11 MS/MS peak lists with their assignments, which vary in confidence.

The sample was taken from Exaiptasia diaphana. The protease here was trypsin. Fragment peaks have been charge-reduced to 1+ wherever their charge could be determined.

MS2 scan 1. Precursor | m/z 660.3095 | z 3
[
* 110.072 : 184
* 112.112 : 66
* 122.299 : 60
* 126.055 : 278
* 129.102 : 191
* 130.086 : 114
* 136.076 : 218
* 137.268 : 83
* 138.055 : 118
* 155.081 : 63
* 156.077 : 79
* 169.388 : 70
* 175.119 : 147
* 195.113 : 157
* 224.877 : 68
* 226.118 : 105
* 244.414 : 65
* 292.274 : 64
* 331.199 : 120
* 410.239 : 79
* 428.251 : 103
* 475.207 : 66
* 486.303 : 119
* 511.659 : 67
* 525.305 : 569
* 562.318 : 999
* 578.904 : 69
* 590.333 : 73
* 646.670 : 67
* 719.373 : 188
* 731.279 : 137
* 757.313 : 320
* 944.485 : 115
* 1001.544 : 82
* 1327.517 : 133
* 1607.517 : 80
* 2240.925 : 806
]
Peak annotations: y3 +PSK (331.199) | y4 +P (428.251) | y5 +P (525.305) | b5 (590.333) | b6 +E (719.373) | b8 +PQ (944.485) | y1-H2O (129.102) | y1-NH3 (130.086) | b4-NH3 (410.239) | imm(Y) (136.076)
Best candidate: KAINYEPQLDDS[+79.9663]PPPSK (fairly confident)
Molecular formula: C84H132N21O32P
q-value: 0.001

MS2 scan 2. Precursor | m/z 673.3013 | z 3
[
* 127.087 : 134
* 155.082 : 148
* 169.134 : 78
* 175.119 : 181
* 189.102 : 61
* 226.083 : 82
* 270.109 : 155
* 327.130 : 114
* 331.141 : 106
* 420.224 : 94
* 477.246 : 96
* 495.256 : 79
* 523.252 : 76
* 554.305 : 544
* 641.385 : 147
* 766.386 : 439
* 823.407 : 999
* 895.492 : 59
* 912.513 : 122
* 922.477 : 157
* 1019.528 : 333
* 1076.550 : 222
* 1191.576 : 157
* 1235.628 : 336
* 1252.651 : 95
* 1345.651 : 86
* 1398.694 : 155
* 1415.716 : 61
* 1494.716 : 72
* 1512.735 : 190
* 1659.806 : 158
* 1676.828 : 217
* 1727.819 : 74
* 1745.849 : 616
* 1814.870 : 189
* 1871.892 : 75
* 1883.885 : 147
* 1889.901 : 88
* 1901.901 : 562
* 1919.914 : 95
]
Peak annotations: y1 +R (175.119) | y5 (641.385) | y7 +RD (912.513) | y10 +PQD (1252.651) | y11 +Y (1415.716) | y13 +FN (1676.828) | y7-NH3 (895.492) | y10-NH3 (1235.628) | y11-NH3 (1398.694) | y12-NH3 (1512.735) | y13-NH3 (1659.806) | y14-H2O (1745.849)
Best candidate: S[+79.9663]SSFNYPQDRDRNPVR (tentative); alternatively SS[+79.9663]SFNYPQDRDRNPVR (doubtful); alternatively SSS[+79.9663]FNYPQDRDRNPVR (doubtful)
Same sequence; the site is what is uncertain.

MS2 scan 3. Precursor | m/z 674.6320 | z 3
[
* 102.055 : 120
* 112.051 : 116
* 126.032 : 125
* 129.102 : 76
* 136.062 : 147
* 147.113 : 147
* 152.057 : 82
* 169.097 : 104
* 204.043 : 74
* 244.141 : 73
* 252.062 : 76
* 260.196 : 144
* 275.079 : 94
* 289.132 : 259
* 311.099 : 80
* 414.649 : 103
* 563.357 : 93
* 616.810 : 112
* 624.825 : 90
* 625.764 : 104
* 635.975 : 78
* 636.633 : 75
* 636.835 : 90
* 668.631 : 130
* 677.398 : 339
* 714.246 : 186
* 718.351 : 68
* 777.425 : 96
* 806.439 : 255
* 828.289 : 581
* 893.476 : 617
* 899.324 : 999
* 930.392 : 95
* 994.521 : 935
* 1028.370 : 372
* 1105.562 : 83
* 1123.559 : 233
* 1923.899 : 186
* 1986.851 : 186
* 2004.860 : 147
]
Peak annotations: y1 +K (147.113) | y2 +L (260.196) | y5 +GFV (563.357) | y6 +N (677.398) | y7 +E (806.439) | y8 +S (893.476) | y9 +T (994.521) | y10 +E (1123.559) | b2 +RS (244.141) | b6 (714.246) | b7 +N (828.289) | b7(2+) (414.649) | b8 +A (899.324) | b9 +E (1028.370) | y1-H2O (129.102) | y10-H2O (1105.562) | b9-H3PO4 (930.392) | parent-H2O(3+) (668.631) | imm(E) (102.055)
Best candidate: RSS[+79.9663]SSENAETSENGFVLK (doubtful); alternatively RSSS[+79.9663]SENAETSENGFVLK (doubtful); alternatively RSSSS[+79.9663]ENAETSENGFVLK (doubtful)
Same sequence; the site is what is uncertain.

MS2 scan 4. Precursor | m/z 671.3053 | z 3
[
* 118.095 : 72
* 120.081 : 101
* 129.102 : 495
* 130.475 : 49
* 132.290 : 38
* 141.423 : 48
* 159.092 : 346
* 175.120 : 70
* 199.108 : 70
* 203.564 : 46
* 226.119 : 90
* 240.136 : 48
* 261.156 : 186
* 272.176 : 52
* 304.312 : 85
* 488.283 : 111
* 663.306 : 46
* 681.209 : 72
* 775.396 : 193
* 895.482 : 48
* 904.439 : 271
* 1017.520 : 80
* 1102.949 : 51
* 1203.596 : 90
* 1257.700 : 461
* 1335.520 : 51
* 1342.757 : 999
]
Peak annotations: y2 +NK (261.156) | y4 +NI (488.283) | y7 +SAE (775.396) | y8 +E (904.439) | y9 +L (1017.520) | y10 +W (1203.596) | b2 +TP (199.108) | b6 (681.209) | y1-H2O (129.102) | imm(W) (159.092)
Best candidate: TPS[+79.9663]DAEKWLESAENINK (leaning); alternatively T[+79.9663]PSDAEKWLESAENINK (doubtful)
Same sequence; the site is what is uncertain.

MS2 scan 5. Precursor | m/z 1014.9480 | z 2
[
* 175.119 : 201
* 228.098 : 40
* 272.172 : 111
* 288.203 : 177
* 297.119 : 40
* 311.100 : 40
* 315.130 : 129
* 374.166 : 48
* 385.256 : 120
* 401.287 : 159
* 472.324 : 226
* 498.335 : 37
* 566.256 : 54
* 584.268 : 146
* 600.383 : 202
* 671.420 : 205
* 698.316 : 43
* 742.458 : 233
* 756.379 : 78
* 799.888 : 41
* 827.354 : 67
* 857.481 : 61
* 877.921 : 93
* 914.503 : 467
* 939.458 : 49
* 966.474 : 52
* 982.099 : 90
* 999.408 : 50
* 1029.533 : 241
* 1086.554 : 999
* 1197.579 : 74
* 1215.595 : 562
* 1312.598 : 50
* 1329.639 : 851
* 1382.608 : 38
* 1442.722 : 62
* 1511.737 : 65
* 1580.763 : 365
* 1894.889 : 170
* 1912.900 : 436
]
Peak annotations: y1 +R (175.119) | y2 +L (288.203) | y3 +L (401.287) | y4 +A (472.324) | y5 +Q (600.383) | y6 +A (671.420) | y7 +A (742.458) | y8 +D (857.481) | y9 +G (914.503) | y10 +D (1029.533) | y11 +G (1086.554) | y12 +E (1215.595) | y13 +N (1329.639) | y14 +L (1442.722) | y12-H2O (1197.579) | y15-H3PO4 (1511.737) | y15-H3PO4(2+) (756.379) | y16-H3PO4(2+) (799.888) | b3-H2O (228.098) | b4-H2O (315.130)
Best candidate: ASSSSS[+79.9663]LNEGDGDAAQALLR (leaning); alternatively ASSSS[+79.9663]SLNEGDGDAAQALLR (doubtful)
Same sequence; the site is what is uncertain.

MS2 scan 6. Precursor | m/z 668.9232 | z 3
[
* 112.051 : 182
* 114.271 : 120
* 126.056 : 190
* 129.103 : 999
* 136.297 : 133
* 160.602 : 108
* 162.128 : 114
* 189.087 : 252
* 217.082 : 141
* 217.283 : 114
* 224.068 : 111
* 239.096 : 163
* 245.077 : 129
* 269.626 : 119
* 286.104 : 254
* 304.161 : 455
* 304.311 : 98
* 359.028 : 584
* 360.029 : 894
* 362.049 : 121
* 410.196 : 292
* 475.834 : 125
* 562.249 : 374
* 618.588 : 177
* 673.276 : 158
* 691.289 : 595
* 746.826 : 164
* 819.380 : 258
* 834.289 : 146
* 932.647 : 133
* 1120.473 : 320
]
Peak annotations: y2 +ER (304.161) | y4 +EE (562.249) | y5 +E (691.289) | y6 +K (819.380) | y6(2+) (410.196) | y9 +DAD (1120.473) | y12(2+) +DEK (746.826) | b2 +SE (217.082) | y5-H2O (673.276) | b3-H3PO4 (286.104) | a2 (189.087) | internal-ED (245.077)
Best candidate: SES[+79.9663]EDEKDADKEEEER (fairly confident); alternatively S[+79.9663]ESEDEKDADKEEEER (doubtful)
Same sequence; the site is what is uncertain.
Molecular formula: C74H118N21O42P
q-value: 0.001

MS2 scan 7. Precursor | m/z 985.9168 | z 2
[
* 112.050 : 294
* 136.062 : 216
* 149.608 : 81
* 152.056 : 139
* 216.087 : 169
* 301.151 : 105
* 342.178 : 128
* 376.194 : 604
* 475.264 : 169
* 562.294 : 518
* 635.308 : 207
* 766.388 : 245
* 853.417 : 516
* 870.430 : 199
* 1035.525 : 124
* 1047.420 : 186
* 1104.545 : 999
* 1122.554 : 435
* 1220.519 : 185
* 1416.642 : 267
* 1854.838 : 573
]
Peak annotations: y4 (376.194) | y5 +V (475.264) | y6 +S (562.294) | y8 +GF (766.388) | y9 +S (853.417) | y12 +SS[+79.9663]L (1220.519) | y14 +PV (1416.642) | b4 (301.151) | y11-H3PO4 (1035.525) | y12-H3PO4 (1122.554)
Best candidate: ATAGSS[+79.9663]PVSS[+79.9663]LSGFSVGSGR (leaning); alternatively ATAGS[+79.9663]SPVSS[+79.9663]LSGFSVGSGR (doubtful)
Same sequence; the site is what is uncertain.

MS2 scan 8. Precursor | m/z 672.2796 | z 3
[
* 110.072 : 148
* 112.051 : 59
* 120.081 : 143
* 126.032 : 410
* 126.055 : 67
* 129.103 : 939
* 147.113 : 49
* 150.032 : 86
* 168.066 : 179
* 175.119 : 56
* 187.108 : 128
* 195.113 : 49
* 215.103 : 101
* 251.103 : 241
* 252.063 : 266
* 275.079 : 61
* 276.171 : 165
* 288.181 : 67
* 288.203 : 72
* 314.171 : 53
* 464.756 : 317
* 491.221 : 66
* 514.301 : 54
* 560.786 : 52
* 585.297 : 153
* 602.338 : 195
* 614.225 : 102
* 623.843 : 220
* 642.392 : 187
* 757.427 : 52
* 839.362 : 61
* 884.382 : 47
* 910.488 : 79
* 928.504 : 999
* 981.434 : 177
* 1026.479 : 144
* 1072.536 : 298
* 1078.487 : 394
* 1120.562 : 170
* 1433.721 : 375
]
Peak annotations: y1 +K (147.113) | y8 (884.382) | y9 +P (981.434) | y9(2+) (491.221) | y10 +P (1078.487) | y1-H2O (129.103) | b5-H3PO4 (614.225) | b7-H3PO4 (839.362) | a2 (251.103) | imm(H) (110.072) | imm(F) (120.081)
Best candidate: DYEHS[+79.9663]PKPPEGGEMFSK (fairly confident)
Molecular formula: C85H124N21O32PS
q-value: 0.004

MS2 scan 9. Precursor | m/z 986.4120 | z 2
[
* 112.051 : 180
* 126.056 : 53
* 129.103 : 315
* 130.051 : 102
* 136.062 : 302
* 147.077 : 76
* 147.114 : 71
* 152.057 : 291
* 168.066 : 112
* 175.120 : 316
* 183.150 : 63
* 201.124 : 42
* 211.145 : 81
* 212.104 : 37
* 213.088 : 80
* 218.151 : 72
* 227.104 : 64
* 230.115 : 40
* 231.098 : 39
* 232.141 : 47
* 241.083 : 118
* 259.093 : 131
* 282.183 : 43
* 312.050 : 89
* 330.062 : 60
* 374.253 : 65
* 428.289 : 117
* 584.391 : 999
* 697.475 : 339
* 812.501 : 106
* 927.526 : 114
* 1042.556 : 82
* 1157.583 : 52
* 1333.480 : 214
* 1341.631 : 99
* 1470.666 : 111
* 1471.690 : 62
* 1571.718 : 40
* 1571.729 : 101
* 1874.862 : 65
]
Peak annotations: y1 +R (175.120) | y3 +AK (374.253) | y5 +PL (584.391) | y6 +I (697.475) | y7 +D (812.501) | y8 +D (927.526) | y9 +D (1042.556) | y10 +D (1157.583) | y12-H3PO4 (1341.631) | y13-H3PO4 (1470.666) | y14-H3PO4 (1571.718) | a2 (147.077) | internal-IP-CO (183.150) | internal-IP (211.145) | internal-QT-H2O (212.104) | internal-TE-H2O (213.088) | internal-QT (230.115) | internal-TE (231.098) | internal-PLA (282.183)
Best candidate: SSQTES[+79.9663]DDDDDIPLAKR (fairly confident)
Molecular formula: C75H123N22O38P
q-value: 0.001

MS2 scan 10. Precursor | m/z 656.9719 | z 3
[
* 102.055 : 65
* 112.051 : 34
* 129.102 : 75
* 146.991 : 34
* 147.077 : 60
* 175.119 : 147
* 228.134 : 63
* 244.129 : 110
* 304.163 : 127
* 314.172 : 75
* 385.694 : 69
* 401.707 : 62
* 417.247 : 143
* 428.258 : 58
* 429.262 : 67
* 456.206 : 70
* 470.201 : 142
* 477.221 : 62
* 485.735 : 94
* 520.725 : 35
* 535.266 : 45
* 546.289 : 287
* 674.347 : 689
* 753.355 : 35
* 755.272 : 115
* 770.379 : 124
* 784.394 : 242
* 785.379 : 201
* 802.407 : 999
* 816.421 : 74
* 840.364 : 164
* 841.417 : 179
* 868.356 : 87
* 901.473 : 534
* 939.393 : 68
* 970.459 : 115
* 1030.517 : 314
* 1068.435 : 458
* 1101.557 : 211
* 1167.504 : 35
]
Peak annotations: y1 +R (175.119) | y2 +E (304.163) | y3 +I (417.247) | y4 +E (546.289) | y5 +Q (674.347) | y6 +Q (802.407) | y6(2+) (401.707) | y7 +V (901.473) | y8 +E (1030.517) | y9 +A (1101.557) | b7 (755.272) | b8 +L (868.356) | b9 +A (939.393) | b9(2+) (470.201) | b10 +E (1068.435) | b11 +V (1167.504) | y6-H2O (784.394) | y6-NH3 (785.379) | b8-H3PO4 (770.379) | b8-H3PO4(2+) (385.694) | b9-H3PO4 (841.417) | b10-H3PO4 (970.459) | b10-H3PO4(2+) (485.735) | b11-H3PO4(2+) (535.266) | a8 (840.364) | internal-VQ (228.134) | internal-LAE (314.172) | imm(E) (102.055)
Best candidate: S[+79.9663]NSKNSGLAEVQQEIER (tentative); alternatively SNS[+79.9663]KNSGLAEVQQEIER (doubtful); alternatively SNSKNS[+79.9663]GLAEVQQEIER (doubtful)
Same sequence; the site is what is uncertain.

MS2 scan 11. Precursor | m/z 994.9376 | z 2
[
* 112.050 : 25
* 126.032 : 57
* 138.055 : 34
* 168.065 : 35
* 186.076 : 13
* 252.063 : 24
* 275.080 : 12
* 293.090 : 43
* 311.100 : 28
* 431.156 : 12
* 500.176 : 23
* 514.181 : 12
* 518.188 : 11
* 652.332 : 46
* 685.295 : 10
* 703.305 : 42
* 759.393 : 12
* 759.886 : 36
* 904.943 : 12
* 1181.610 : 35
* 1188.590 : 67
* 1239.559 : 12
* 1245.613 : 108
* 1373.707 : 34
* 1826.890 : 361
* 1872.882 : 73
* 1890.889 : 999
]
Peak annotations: y6 (652.332) | y11 (1188.590) | y12 +G (1245.613) | y13 +K (1373.707) | y12-CH4SO (1181.610) | b4-H3PO4 (431.156) | b5-H3PO4 (518.188) | b7-H3PO4 (703.305) | b12-H3PO4 (1239.559)
Best candidate: [+42.0106]-S[+79.9663]FDGSKGPPNIDGM[+15.9949]TSLK (fairly confident)
Molecular formula: C81H130N21O33PS
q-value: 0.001